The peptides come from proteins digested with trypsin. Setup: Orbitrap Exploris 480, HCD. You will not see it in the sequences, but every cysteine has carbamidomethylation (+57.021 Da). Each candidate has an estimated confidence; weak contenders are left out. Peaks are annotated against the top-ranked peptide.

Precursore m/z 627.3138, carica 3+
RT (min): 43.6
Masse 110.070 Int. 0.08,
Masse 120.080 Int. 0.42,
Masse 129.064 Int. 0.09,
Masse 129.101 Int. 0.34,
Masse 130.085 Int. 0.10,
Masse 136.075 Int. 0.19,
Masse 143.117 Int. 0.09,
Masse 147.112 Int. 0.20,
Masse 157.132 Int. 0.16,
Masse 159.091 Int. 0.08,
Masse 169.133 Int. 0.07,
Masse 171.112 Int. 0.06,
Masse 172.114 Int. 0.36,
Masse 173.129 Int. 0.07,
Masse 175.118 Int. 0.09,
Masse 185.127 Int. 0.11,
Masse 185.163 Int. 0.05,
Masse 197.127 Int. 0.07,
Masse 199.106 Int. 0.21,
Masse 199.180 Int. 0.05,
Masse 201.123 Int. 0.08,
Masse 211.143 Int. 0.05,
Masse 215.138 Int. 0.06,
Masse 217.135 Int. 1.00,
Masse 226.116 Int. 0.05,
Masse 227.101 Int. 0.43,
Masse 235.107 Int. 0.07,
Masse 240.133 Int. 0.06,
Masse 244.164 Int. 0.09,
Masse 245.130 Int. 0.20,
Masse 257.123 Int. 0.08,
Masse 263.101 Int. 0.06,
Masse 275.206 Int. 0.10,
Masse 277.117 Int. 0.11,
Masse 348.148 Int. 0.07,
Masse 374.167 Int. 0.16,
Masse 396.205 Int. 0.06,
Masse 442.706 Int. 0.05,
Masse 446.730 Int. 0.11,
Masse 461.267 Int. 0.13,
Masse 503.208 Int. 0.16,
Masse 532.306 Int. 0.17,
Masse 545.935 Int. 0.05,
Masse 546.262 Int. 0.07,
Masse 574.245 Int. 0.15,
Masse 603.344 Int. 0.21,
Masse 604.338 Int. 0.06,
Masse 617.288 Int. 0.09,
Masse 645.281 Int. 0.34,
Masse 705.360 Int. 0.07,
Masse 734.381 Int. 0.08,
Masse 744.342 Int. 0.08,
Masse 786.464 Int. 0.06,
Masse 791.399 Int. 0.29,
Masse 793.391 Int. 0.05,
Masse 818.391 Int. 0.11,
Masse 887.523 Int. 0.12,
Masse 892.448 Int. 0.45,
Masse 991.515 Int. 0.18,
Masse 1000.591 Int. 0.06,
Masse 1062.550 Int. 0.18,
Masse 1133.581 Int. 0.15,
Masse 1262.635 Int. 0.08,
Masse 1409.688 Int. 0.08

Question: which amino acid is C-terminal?
Lysine (K)

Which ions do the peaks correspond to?
147.112 is y1; 275.206 is y2; 461.267 is y4; 532.306 is y5; 603.344 is y6; 734.381 is y7; 791.399 is y8; 396.205 is y8++; 892.448 is y9; 446.730 is y9++; 991.515 is y10; 1062.550 is y11; 1133.581 is y12; 1262.635 is y13; 1409.688 is y14; 705.360 is y14++; 818.391 is y16++; 545.935 is y16+++; 245.130 is b2; 129.101 is y1-H2O; 130.085 is y1-NH3; 217.135 is a2; 129.064 is int(AG); 143.117 is int(AV-CO); 171.112 is int(AV); 199.106 is int(PE-CO); 201.123 is int(VT); 211.143 is int(LP); 227.101 is int(PE); 277.117 is int(EF); 374.167 is int(PEF); 503.208 is int(PEFE); 574.245 is int(PEFEA); 645.281 is int(PEFEAA); 120.080 is imm. F

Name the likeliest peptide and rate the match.
1. MLPEFEAAVTGMAAGEKK (prob. 99%)